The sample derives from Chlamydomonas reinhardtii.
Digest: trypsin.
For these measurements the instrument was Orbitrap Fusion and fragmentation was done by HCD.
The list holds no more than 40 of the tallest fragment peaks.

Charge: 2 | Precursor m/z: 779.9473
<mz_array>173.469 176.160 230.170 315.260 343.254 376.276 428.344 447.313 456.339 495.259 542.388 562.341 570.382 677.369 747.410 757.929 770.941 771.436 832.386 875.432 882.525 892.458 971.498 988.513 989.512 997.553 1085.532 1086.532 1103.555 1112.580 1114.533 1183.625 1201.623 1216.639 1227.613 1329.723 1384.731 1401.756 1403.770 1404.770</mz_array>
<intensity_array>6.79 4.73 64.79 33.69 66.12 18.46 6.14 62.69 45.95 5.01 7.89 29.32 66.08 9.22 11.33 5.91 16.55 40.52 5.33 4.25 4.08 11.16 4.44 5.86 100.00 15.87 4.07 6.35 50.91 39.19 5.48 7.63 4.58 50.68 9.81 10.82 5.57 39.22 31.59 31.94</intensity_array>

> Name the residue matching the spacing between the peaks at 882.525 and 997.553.
Gap: 115.028 | Match: aspartate (D) | Residue mass: 115.027

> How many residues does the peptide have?
Residue count: 10.

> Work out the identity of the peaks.
y1 +K(tmt) 376.276
y2 +A 447.313
y3 +D 562.341
y4 +D 677.369
y6 +NT 892.458
y7 +P 989.512
y7^2+ 495.259
y8 +N 1103.555
y9 +I 1216.639
b1 +(tmt)-I 343.254
b2 +I 456.339
b3 +N 570.382
b6 +PNT 882.525
b7 +D 997.553
b8 +D 1112.580
b9 +A 1183.625
y6-17 875.432
y7-18 971.498
y8-17 1086.532
a1 315.260
a2 428.344
a3 542.388
p-18^2+ 770.941
p-17^2+ 771.436
whole tag 230.170

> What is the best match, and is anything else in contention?
(tmt)-IINPNTDDAK(tmt)
Assignment confidence: 99%
Runners-up: none close